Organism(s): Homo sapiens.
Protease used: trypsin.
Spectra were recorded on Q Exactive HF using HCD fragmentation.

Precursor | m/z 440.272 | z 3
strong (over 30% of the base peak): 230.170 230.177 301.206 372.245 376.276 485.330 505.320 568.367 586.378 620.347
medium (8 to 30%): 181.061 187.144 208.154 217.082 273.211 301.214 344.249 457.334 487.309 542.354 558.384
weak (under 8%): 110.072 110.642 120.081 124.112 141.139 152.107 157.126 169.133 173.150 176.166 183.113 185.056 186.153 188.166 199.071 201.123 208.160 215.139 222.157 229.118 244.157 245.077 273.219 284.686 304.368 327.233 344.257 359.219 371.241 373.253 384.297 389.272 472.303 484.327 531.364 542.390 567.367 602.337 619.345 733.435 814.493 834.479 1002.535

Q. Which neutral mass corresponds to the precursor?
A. First m/z − 1.00728, then × 3: 1317.794 Da.

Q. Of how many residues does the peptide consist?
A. 8 residues long.

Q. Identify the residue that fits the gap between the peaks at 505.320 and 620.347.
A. They sit 115.027 apart, and that matches aspartate (D) (residue mass 115.027).

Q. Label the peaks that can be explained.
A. 376.276 (y1 +K(tmt)), 505.320 (y2 +E), 620.347 (y3 +D), 733.435 (y4 +I), 834.479 (y5 +T), 301.206 (b1 +(tmt)-A), 372.245 (b2 +A), 485.330 (b3 +L), 586.378 (b4 +T), 814.493 (b6 +ID), 487.309 (y2-H2O), 244.157 (y2-H2O²⁺), 602.337 (y3-H2O), 568.367 (b4-H2O), 273.211 (a1), 344.249 (a2), 457.334 (a3), 558.384 (a4), 187.144 (internal LT-CO), 201.123 (internal ID-CO), 215.139 (internal LT), 217.082 (internal DE-CO), 229.118 (internal ID), 245.077 (internal DE), 230.170 (whole tag)

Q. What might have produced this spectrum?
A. (tmt)-AALTIDEK(tmt) (confident, 99%)

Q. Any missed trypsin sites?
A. Missed cleavages: none.

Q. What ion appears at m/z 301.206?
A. The peak at m/z 301.206 is the ion b1, which here means the first residue (A), charge 1+.